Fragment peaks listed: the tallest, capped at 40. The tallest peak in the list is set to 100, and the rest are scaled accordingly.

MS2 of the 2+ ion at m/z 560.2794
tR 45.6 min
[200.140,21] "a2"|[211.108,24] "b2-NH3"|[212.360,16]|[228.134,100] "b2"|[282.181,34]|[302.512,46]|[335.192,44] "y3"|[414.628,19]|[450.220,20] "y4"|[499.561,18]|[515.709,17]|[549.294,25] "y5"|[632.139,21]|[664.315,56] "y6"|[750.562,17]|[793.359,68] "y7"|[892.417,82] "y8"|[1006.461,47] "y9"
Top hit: LNVEDVDSTK (confidence 99%)
Monoisotopic mass: 1118.5455 Da; Mass error: -1.1 ppm; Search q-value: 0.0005; Order not shown by the fragments: S8-K10

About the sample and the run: The biological source of the sample is Homo sapiens. Conditions of this sample: method: label-free LC-MS/MS, Q Exactive HF-X. Protease: trypsin. Frag. method: HCD.